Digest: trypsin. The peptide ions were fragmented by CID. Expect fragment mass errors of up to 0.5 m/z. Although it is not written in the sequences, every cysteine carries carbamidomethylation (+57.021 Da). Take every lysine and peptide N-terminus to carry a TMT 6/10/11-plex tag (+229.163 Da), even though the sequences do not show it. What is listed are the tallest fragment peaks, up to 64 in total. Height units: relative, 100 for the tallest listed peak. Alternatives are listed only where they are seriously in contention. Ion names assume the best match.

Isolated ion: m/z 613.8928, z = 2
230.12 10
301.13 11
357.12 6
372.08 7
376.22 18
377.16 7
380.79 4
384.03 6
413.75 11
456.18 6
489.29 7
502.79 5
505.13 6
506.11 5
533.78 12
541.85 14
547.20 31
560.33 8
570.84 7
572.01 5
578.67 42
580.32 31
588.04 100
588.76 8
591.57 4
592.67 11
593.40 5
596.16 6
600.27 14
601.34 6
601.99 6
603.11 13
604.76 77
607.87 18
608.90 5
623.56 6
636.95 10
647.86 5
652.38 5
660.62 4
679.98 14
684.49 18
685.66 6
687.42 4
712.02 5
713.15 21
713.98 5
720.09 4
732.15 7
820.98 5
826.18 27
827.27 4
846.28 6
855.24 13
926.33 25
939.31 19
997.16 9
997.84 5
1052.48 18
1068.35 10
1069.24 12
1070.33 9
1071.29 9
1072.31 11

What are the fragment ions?
301.13 (b1+); 372.08 (b2+); 384.03 (y3-NH3+); 600.27 (b5+); 601.34 (b5+ isotope); 604.76 (precursor-H2O++); 713.15 (b6+); 713.98 (b6+ isotope); 826.18 (b7+); 827.27 (b7+ isotope); 855.24 (y8+); 926.33 (y9+); 939.31 (b8+); 1052.48 (b9+)

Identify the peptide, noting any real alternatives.
AAGGNLLILR
Assignment confidence: almost certain, 99%

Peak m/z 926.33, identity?
The ion y9+ accounts for m/z 926.33: the last 9 residues (AGGNLLILR), charge 1+.

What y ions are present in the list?
y8 and y9.

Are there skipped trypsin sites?
The peptide contains none.